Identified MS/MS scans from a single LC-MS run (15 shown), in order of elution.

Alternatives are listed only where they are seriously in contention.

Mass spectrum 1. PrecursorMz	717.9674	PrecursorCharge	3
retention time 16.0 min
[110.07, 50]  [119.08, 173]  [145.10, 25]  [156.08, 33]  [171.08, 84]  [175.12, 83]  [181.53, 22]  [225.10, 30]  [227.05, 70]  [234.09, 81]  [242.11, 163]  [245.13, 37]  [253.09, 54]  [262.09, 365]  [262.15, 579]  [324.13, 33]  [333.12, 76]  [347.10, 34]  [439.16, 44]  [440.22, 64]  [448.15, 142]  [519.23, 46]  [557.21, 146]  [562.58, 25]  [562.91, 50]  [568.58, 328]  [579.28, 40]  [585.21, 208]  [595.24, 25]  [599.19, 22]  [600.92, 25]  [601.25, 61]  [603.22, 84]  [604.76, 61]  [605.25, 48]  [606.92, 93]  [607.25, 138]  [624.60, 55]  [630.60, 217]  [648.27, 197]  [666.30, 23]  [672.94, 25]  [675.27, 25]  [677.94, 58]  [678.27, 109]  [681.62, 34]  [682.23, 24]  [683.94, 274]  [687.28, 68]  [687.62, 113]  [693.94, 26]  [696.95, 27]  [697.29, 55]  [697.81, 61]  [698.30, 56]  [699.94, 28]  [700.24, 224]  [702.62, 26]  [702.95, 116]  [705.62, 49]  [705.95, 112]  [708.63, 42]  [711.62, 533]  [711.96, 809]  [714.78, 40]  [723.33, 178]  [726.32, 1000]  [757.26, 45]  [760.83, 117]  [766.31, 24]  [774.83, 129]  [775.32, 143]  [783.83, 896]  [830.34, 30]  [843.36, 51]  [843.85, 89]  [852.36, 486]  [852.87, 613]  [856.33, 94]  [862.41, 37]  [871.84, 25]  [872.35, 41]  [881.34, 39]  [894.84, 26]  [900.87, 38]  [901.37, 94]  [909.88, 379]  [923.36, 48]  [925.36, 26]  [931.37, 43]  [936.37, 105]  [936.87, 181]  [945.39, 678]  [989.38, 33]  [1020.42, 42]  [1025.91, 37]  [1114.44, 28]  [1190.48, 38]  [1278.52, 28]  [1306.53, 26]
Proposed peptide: TC(cam)ADHNGVSGNC(cam)RGSSTESR (very strong)
Elemental formula: C79H130N32O35S2; Explained intensity: 31%; Bond coverage: 13 of 19; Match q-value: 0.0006
Peak assignments: y1 = 175.12; y2 = 262.15; y5 = 579.28; y6 = 666.30; y7 = 723.33; y8²⁺ = 440.22; y16²⁺ = 852.87; y19²⁺ = 1025.91; b2 = 262.09; b3 = 333.12; b4 = 448.15; b5 = 585.21; b11²⁺ = 557.21; b17²⁺ = 881.34; b19²⁺ = 989.38; y2-NH3 = 245.13; y8-NH3 = 862.41; b6-NH3 = 682.23; b9-NH3 = 925.36; b17-H2O²⁺ = 872.35; b18-H2O²⁺ = 936.87; a2 = 234.09; precursor-H2O³⁺ = 711.96; int. ADH = 324.13; int. C(cam)AD = 347.10; imm H = 110.07

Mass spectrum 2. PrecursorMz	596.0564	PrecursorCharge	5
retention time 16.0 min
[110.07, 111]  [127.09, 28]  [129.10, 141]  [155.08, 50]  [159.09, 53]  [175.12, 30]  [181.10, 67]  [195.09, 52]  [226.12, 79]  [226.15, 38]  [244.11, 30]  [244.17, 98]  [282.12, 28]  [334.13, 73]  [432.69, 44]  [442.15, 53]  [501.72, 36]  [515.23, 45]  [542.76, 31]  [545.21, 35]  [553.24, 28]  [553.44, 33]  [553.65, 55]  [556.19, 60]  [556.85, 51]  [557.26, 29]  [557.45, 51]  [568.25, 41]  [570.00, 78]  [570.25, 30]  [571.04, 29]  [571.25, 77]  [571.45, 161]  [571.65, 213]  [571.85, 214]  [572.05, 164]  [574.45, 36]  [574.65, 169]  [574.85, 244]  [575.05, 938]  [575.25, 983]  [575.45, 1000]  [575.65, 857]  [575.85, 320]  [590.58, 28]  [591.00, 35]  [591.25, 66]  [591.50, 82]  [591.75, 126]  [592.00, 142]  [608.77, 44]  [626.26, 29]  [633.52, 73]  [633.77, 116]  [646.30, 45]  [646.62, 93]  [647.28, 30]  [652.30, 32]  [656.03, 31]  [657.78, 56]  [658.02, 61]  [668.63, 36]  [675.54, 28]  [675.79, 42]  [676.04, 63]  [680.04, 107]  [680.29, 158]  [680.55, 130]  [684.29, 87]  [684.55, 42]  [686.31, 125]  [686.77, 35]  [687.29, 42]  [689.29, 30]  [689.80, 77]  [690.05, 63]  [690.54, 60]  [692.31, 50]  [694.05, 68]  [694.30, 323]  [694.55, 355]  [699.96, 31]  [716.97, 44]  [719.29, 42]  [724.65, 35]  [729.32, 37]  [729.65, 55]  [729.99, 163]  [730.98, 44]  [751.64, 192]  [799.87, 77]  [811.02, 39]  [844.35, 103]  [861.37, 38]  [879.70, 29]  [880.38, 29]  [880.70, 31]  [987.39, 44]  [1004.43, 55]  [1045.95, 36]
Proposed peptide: HGSC(cam)NKPM(ox)EC(cam)NC(cam)RPGWTGGQC(cam)NKPK (strong)
Elemental formula: C118H186N42O39S5; Explained intensity: 7%; Bond coverage: 6 of 24; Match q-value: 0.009
Peak assignments: y2 = 244.17; b2 = 195.09; b3 = 282.12; b4 = 442.15; b5 = 556.19; b6 = 684.29; y1-H2O = 129.10; y2-H2O = 226.15; b6-NH3²⁺ = 334.13; imm H = 110.07; imm W = 159.09

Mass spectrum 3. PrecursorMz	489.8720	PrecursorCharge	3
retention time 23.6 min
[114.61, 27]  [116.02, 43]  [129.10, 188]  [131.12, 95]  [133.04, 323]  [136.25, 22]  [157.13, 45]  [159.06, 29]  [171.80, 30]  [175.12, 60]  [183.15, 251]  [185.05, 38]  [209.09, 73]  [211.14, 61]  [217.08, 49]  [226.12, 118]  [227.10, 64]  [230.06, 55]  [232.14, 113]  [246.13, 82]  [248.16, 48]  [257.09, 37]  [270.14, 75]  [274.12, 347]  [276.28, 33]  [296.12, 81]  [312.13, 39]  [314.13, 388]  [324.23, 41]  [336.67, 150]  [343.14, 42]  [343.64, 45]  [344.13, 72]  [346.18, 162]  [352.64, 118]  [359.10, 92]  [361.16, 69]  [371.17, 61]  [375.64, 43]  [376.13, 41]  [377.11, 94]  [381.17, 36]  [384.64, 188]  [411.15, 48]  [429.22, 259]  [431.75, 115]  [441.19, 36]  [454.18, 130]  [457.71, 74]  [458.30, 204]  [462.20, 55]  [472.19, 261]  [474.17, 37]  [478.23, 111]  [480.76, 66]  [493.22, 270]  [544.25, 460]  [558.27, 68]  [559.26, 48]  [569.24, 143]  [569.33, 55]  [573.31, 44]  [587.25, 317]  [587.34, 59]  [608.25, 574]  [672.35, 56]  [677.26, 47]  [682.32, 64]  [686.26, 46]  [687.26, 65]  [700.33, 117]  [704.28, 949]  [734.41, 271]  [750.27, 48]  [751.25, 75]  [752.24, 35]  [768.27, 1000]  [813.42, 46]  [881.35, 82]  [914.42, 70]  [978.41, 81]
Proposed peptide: LC(cam)SEPIC(cam)DM(ox)NGR (very strong)
Elemental formula: C56H94N18O22S3; Explained intensity: 67%; Bond coverage: 10 of 11; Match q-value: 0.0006
Peak assignments: y1 = 175.12; y2 = 232.14; y3 = 346.18; y4 = 493.22; y5 = 608.25; y6 = 768.27; y6²⁺ = 384.64; y7²⁺ = 441.19; y8 = 978.41; b2 = 274.12; b3 = 361.16; b5 = 587.25; b6 = 700.33; y4-CH4SO = 429.22; y5-CH4SO = 544.25; y6-CH4SO = 704.28; y6-H2O = 750.27; y6-NH3 = 751.25; y6-CH4SO²⁺ = 352.64; y6-H2O²⁺ = 375.64; y6-NH3²⁺ = 376.13; y8-CH4SO = 914.42; b3-H2O = 343.14; b4-H2O = 472.19; b5-H2O = 569.24; b6-H2O = 682.32; a2 = 246.13; a5 = 559.26; int. SEP-H2O = 296.12; int. SEP = 314.13; int. C(cam)SE-H2O = 359.10; int. PIC(cam) = 371.17; int. C(cam)SE = 377.11; int. C(cam)SEP = 474.17; imm C(cam) = 133.04

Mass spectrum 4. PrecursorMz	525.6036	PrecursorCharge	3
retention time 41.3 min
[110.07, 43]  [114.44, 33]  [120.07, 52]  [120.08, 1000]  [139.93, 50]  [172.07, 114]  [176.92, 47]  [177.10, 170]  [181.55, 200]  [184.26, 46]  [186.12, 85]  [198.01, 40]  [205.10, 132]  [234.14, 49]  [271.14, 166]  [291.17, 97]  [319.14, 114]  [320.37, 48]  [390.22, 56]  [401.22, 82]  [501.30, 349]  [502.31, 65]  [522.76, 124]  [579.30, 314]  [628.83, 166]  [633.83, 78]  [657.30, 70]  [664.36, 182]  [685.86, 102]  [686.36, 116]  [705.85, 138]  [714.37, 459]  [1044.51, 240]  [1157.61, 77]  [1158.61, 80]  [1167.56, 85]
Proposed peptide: FGNVINEHYPLGSK (very strong)
Elemental formula: C72H107N19O21; Explained intensity: 83%; Bond coverage: 10 of 13; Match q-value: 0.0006; Species: Lepeophtheirus salmonis
Peak assignments: y2 = 234.14; y3 = 291.17; y5 = 501.30; y6 = 664.36; y7²⁺ = 401.22; y9 = 1044.51; y9²⁺ = 522.76; y10 = 1157.61; y10²⁺ = 579.30; y11²⁺ = 628.83; y12²⁺ = 685.86; y13²⁺ = 714.37; b2 = 205.10; b3 = 319.14; b11-H2O²⁺ = 633.83; b13-H2O²⁺ = 705.85; a2 = 177.10; int. GN = 172.07; int. GNV = 271.14; imm H = 110.07; imm F = 120.08; y12²⁺ isotope = 686.36; y10 isotope = 1158.61

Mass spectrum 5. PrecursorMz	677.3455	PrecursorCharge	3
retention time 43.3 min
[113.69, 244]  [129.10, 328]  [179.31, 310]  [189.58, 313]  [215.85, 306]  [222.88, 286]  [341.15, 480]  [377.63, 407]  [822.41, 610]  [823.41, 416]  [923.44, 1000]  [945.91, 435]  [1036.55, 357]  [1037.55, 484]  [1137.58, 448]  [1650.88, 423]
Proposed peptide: ADKDNHVLTITDTGIGMTK (strong)
Elemental formula: C85H144N24O31S; Explained intensity: 47%; Bond coverage: 5 of 18; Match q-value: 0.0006
Peak assignments: y8 = 822.41; y9 = 923.44; y10 = 1036.55; y11 = 1137.58; b6²⁺ = 341.15; y1-H2O = 129.10

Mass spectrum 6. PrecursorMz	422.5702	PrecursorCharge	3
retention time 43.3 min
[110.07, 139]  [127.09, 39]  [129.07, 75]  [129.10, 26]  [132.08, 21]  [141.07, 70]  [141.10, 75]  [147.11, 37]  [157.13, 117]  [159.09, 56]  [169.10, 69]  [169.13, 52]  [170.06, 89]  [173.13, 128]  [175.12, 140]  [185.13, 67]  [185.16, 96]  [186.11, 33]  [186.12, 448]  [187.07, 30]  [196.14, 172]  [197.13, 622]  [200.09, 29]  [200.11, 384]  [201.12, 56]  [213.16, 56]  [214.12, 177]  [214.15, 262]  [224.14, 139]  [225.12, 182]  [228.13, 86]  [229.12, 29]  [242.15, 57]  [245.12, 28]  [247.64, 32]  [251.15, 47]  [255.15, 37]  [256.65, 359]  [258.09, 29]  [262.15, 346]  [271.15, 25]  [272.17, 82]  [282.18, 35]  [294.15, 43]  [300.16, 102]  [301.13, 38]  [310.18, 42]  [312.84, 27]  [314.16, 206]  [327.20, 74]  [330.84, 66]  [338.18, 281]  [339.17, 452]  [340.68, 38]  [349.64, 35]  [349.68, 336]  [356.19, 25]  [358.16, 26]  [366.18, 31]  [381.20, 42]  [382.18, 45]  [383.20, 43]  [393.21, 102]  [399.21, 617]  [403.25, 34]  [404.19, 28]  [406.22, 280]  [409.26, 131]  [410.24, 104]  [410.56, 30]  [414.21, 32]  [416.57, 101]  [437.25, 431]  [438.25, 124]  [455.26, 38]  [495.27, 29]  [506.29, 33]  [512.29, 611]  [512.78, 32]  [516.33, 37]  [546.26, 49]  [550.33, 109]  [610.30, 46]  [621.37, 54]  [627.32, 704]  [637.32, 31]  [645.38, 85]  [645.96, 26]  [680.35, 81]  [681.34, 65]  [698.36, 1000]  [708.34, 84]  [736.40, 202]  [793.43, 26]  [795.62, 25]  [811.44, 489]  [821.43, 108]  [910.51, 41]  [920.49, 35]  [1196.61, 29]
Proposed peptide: QLNVLADLHSR (very strong)
Elemental formula: C54H92N18O17; Explained intensity: 75%; Bond coverage: 9 of 10; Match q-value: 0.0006
Peak assignments: y1 = 175.12; y2 = 262.15; y3 = 399.21; y3²⁺ = 200.11; y4 = 512.29; y4²⁺ = 256.65; y5 = 627.32; y5²⁺ = 314.16; y6 = 698.36; y6²⁺ = 349.68; y7 = 811.44; y7²⁺ = 406.22; y8 = 910.51; y9²⁺ = 512.78; b2 = 242.15; b3 = 356.19; b4 = 455.26; y2-NH3 = 245.12; y3-H2O = 381.20; y3-NH3 = 382.18; y4-NH3 = 495.27; y4-H2O²⁺ = 247.64; y5-NH3 = 610.30; y6-H2O = 680.35; y6-NH3 = 681.34; y6-H2O²⁺ = 340.68; y7-H2O = 793.43; b2-H2O = 224.14; b2-NH3 = 225.12; b3-H2O = 338.18; b3-NH3 = 339.17; b4-H2O = 437.25; b5-H2O = 550.33; b6-H2O = 621.37; b7-H2O = 736.40; a2 = 214.15; precursor-H2O³⁺ = 416.57; int. LA-CO = 157.13; int. LA = 185.13; int. VL-CO = 185.16; int. NV-CO = 186.12; int. AD = 187.07; int. DL-CO = 201.12; int. VL = 213.16; int. NV = 214.12; int. LN = 228.13; int. DL = 229.12; int. LH = 251.15; int. LAD = 300.16; int. LNV = 327.20; int. DLH = 366.18; imm H = 110.07

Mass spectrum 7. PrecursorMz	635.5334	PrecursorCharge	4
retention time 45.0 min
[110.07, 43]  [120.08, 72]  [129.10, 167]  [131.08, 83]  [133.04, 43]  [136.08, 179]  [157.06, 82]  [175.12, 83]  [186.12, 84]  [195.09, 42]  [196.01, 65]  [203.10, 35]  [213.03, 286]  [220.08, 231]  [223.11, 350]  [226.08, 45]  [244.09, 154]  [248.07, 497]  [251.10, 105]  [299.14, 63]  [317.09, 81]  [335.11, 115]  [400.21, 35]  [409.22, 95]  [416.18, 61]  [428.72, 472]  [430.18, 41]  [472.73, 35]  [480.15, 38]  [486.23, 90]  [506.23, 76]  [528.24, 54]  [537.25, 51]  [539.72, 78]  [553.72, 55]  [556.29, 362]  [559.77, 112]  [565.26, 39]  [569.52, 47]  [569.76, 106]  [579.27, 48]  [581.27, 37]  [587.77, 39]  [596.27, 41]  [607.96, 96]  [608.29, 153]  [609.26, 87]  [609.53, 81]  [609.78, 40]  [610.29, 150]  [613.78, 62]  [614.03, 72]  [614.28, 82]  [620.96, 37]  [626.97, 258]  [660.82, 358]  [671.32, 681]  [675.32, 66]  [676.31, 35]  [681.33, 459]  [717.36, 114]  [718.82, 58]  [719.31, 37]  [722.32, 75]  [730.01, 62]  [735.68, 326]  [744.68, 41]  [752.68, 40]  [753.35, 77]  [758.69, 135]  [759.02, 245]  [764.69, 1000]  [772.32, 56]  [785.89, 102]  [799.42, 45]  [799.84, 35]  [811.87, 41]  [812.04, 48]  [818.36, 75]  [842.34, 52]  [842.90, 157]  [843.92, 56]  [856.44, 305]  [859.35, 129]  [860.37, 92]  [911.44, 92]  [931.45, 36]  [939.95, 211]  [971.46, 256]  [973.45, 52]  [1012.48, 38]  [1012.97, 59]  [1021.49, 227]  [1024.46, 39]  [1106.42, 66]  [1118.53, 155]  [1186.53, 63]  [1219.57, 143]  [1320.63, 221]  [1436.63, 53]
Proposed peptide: SC(cam)SYYGHNHITTFDGKDFSFR (very strong)
Elemental formula: C113H155N31O35S; Explained intensity: 71%; Bond coverage: 18 of 20; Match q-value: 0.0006
Peak assignments: y1 = 175.12; y3 = 409.22; y4 = 556.29; y5 = 671.32; y6 = 799.42; y6²⁺ = 400.21; y7 = 856.44; y7²⁺ = 428.72; y8 = 971.46; y8²⁺ = 486.23; y9 = 1118.53; y9²⁺ = 559.77; y10 = 1219.57; y10²⁺ = 610.29; y11 = 1320.63; y11²⁺ = 660.82; y12²⁺ = 717.36; y13²⁺ = 785.89; y15²⁺ = 911.44; y15³⁺ = 607.96; y16²⁺ = 939.95; y16³⁺ = 626.97; y17²⁺ = 1021.49; y17³⁺ = 681.33; y18³⁺ = 735.68; y19³⁺ = 764.69; y20⁴⁺ = 613.78; b2 = 248.07; b3 = 335.11; b9 = 1106.42; b9²⁺ = 553.72; b14²⁺ = 842.34; y17-H2O²⁺ = 1012.48; y17-NH3²⁺ = 1012.97; b3-H2O = 317.09; b4-H2O = 480.15; a2 = 220.08; int. GK = 186.12; int. GH = 195.09; int. TT = 203.10; int. SY-CO = 223.11; int. SY = 251.10; int. DGKD = 416.18; imm H = 110.07; imm F = 120.08; imm C(cam) = 133.04; imm Y = 136.08; y15³⁺ isotope = 608.29; y20⁴⁺ isotope = 614.03; y20⁴⁺ 2nd isotope = 614.28

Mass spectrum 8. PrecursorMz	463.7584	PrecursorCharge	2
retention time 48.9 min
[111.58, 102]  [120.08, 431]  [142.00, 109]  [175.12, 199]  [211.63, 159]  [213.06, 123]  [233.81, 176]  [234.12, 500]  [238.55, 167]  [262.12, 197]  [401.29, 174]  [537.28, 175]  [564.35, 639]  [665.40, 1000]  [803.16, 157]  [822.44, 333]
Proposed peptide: NFTYILR (very strong)
Elemental formula: C44H67N11O11; Explained intensity: 68%; Bond coverage: 4 of 6; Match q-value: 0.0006
Peak assignments: y1 = 175.12; y3 = 401.29; y4 = 564.35; y5 = 665.40; b2 = 262.12; a2 = 234.12; imm F = 120.08

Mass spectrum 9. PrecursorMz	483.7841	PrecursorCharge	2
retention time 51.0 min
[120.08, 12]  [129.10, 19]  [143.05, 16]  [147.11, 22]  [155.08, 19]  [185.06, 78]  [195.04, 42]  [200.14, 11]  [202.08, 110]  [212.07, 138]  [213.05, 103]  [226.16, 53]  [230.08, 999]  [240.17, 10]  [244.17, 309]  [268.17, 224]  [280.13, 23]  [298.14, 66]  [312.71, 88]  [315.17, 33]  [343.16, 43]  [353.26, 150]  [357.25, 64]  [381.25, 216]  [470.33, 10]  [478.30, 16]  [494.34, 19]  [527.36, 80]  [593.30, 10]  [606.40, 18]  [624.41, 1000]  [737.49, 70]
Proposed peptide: DNIPGLLPK (very strong)
Elemental formula: C44H75N11O13; Explained intensity: 89%; Bond coverage: 7 of 8; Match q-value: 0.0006
Peak assignments: y1 = 147.11; y2 = 244.17; y3 = 357.25; y4 = 470.33; y5 = 527.36; y6 = 624.41; y6²⁺ = 312.71; y7 = 737.49; b2 = 230.08; b3 = 343.16; y1-H2O = 129.10; y2-H2O = 226.16; b2-H2O = 212.07; b2-NH3 = 213.05; b6-NH3 = 593.30; a2 = 202.08; a3 = 315.17; int. PG = 155.08; int. IPG = 268.17; int. IPGL = 381.25; int. PGLLP = 478.30

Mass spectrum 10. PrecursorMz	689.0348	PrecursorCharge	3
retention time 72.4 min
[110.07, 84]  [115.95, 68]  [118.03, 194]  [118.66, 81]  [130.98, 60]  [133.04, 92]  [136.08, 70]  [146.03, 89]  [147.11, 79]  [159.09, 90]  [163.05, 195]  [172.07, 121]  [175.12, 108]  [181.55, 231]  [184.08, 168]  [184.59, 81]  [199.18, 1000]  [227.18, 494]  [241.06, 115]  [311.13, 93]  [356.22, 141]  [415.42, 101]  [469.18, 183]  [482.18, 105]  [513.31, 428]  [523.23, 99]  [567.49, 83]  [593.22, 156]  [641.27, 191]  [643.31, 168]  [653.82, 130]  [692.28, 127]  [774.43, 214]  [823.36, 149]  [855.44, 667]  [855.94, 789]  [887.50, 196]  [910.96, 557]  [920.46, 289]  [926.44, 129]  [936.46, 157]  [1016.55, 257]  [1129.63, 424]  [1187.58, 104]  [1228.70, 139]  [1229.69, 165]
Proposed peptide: IIEPC(cam)SHVLELNFPLQR (very strong)
Elemental formula: C93H149N25O26S; Explained intensity: 62%; Bond coverage: 9 of 16; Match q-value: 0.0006
Peak assignments: y1 = 175.12; y4 = 513.31; y6 = 774.43; y7 = 887.50; y8 = 1016.55; y9 = 1129.63; y10 = 1228.70; y14²⁺ = 855.44; b2 = 227.18; b3 = 356.22; b8 = 936.46; y15-H2O²⁺ = 910.96; a2 = 199.18; int. PC(cam)SH = 482.18; imm H = 110.07; imm C(cam) = 133.04; y14²⁺ isotope = 855.94; y10 isotope = 1229.69

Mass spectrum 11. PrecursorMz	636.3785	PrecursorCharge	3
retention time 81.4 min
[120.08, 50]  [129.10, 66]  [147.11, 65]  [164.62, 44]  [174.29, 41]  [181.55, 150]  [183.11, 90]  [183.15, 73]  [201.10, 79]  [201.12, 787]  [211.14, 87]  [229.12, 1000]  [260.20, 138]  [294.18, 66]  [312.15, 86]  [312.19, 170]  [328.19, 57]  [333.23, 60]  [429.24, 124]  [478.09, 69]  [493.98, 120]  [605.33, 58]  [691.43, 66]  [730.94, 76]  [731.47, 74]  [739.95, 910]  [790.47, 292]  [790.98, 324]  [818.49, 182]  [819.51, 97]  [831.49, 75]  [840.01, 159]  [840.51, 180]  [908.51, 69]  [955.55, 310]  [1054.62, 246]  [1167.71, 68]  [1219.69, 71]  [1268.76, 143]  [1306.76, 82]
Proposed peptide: VEVTPLTIVHSSSALLLK (very strong)
Elemental formula: C87H151N21O26; Explained intensity: 83%; Bond coverage: 12 of 17; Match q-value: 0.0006
Peak assignments: y1 = 147.11; y2 = 260.20; y7 = 731.47; y8 = 818.49; y9 = 955.55; y10 = 1054.62; y11 = 1167.71; y12 = 1268.76; y13²⁺ = 691.43; y14²⁺ = 739.95; y15²⁺ = 790.47; y16²⁺ = 840.01; b2 = 229.12; b3 = 328.19; b4 = 429.24; y1-H2O = 129.10; y14-H2O²⁺ = 730.94; y16-NH3²⁺ = 831.49; a2 = 201.12; int. PL-CO = 183.15; int. PL = 211.14; int. TPL-H2O = 294.18; int. TPL = 312.19; y15²⁺ isotope = 790.98; y16²⁺ isotope = 840.51

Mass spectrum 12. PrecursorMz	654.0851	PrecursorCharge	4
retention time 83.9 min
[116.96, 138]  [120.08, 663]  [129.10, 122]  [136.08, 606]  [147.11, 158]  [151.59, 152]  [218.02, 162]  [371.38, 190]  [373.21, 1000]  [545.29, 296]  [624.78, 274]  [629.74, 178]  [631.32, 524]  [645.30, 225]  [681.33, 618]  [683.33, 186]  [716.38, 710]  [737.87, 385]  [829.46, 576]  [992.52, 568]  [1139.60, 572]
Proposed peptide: GSTFRPGSQSENILFYIETLPEK (strong)
Elemental formula: C118H181N29O38; Explained intensity: 75%; Bond coverage: 8 of 22; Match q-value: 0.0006
Peak assignments: y1 = 147.11; y3 = 373.21; y6 = 716.38; y7 = 829.46; y8 = 992.52; y9 = 1139.60; b12²⁺ = 624.78; b13²⁺ = 681.33; b14²⁺ = 737.87; y1-H2O = 129.10; imm F = 120.08; imm Y = 136.08

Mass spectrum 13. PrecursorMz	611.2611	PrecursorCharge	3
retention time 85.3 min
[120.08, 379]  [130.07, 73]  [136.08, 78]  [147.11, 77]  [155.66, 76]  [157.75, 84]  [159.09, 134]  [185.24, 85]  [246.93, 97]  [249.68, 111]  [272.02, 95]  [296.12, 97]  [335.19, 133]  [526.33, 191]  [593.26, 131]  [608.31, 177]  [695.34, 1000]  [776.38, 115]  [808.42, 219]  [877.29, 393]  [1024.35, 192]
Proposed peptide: SPSEDMDDFISSWTSK (strong)
Elemental formula: C78H114N18O31S; Explained intensity: 69%; Bond coverage: 6 of 15; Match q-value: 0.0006
Peak assignments: y1 = 147.11; y3 = 335.19; y5 = 608.31; y6 = 695.34; y7 = 808.42; b8 = 877.29; b9 = 1024.35; y3-H2O²⁺ = 159.09; imm F = 120.08

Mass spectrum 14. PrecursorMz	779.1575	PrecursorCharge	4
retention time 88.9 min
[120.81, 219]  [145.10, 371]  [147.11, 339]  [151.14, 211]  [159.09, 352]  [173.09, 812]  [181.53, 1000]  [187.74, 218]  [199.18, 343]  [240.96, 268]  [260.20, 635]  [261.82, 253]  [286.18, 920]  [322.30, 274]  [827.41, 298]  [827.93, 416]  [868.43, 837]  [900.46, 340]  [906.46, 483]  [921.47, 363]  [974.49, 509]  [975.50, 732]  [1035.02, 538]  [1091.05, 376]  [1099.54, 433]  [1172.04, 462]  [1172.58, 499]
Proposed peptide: TALLLNSGFQDLWHIGDQTRPDLFDLK (strong)
Elemental formula: C142H217N37O42; Explained intensity: 39%; Bond coverage: 7 of 26; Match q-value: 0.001
Peak assignments: y1 = 147.11; y2 = 260.20; y14²⁺ = 827.93; y17²⁺ = 1035.02; y19²⁺ = 1172.58; b2 = 173.09; b3 = 286.18; a2 = 145.10; imm W = 159.09

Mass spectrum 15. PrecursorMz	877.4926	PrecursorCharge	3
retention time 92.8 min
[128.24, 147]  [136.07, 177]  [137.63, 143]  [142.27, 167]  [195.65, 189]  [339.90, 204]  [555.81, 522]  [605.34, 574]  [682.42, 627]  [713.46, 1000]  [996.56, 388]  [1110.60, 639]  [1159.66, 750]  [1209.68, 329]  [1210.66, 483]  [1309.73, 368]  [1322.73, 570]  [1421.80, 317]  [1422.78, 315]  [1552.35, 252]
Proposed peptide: RLVIAEWQNVVYGEFLPLVLGSK (strong)
Elemental formula: C125H196N30O32; Explained intensity: 72%; Bond coverage: 7 of 22; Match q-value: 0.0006
Peak assignments: y7 = 713.46; y11 = 1159.66; y12 = 1322.73; y13 = 1421.80; b6 = 682.42; b8 = 996.56; b9 = 1110.60; b9²⁺ = 555.81; b10 = 1209.68; b10²⁺ = 605.34; imm Y = 136.07

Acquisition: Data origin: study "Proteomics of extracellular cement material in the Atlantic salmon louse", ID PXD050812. Sample: Lepeophtheirus salmonis. Experimental condition: material: cement (egg string material); time: adult female; extract: SDS-PAGE gel band at 100 kDa. The proteins underwent trypsin digestion. Fragmentation was carried out by HCD, with Orbitrap Eclipse as the instrument.